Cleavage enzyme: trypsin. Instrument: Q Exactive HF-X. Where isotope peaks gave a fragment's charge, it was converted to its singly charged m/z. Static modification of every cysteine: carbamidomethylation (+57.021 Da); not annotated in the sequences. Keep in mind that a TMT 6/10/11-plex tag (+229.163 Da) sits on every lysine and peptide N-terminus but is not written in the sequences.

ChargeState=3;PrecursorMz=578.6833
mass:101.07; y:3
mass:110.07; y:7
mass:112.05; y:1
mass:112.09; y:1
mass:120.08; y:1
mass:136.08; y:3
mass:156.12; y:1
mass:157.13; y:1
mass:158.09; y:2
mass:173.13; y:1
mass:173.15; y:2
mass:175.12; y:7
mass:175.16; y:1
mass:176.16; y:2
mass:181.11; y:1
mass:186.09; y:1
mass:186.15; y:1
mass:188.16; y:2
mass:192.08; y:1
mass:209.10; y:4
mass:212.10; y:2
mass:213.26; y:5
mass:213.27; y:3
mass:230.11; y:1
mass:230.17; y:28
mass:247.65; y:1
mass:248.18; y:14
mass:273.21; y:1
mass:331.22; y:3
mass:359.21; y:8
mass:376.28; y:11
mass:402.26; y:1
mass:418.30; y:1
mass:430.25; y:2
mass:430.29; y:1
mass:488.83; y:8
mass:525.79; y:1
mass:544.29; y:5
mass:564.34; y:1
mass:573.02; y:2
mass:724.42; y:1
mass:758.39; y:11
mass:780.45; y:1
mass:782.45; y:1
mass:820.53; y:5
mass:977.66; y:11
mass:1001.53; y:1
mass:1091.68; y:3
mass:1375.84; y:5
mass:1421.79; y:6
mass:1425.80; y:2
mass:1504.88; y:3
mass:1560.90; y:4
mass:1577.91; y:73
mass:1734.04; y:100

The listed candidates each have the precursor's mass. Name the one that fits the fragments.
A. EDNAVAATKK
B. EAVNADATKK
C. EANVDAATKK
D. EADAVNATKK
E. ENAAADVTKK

Option C, EANVDAATKK. Ion matches (b and y): 5 for A, 5 for B, 8 for C, 4 for D and 4 for E.

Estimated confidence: 99%
Marked peaks:
376.28 → y(1)
488.83 → y(5)^2
1091.68 → y(6)
1375.84 → y(9)
359.21 → b(1)
430.25 → b(2)
544.29 → b(3)
758.39 → b(5)
331.22 → a(1)
402.26 → a(2)
1734.04 → parent
230.17 → tag ion